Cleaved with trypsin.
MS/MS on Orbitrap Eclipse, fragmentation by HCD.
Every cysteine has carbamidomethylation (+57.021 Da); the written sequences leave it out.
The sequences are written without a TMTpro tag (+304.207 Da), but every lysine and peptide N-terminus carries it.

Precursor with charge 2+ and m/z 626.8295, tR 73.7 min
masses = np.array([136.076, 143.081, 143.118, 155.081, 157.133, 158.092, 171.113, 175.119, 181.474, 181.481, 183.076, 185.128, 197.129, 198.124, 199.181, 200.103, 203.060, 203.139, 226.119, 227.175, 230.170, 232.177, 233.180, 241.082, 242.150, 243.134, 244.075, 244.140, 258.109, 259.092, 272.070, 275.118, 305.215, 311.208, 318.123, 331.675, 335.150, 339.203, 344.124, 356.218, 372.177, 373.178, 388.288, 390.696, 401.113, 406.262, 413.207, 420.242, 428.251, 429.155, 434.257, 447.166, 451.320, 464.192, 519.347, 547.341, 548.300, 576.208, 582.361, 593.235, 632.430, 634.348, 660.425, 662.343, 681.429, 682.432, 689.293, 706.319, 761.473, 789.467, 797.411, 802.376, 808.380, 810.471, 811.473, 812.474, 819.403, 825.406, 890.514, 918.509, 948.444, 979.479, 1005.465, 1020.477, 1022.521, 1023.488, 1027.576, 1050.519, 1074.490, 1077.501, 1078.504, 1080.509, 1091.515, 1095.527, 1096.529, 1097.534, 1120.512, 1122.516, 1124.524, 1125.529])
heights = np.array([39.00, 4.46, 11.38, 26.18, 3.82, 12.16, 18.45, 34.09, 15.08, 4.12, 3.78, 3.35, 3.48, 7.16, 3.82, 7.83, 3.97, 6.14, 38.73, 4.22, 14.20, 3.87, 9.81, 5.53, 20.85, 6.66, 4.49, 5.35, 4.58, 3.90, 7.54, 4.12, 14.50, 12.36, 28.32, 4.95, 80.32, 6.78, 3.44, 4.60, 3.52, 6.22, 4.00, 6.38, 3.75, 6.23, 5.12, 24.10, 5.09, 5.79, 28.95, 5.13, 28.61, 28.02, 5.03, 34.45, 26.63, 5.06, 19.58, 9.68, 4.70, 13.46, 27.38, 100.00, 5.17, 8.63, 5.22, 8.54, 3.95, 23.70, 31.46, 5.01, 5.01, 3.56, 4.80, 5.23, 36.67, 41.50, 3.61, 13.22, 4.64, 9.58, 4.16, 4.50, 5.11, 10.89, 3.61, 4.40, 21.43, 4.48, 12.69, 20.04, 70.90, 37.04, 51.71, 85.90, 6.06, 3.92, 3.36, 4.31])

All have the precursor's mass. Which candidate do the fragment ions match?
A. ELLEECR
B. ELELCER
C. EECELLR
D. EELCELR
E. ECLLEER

Option A, ELLEECR.

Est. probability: 0.99
Assignments: y1-NH3 (158.09), y1 (175.12), tag ion (305.22), y2-NH3 (318.12), y2 (335.15), int. LLE (356.22), int. LEE (372.18), a1 (406.26), b1 (434.26), y3-NH3 (447.17), y3 (464.19), a2 (519.35), b2 (547.34), y4-NH3 (576.21), y4 (593.24), a3 (632.43), b3 (660.43), y5-NH3 (689.29), y5 (706.32), a4 (761.47), b4 (789.47), y6-NH3 (802.38), y6 (819.40), a5 (890.51), b5 (918.51)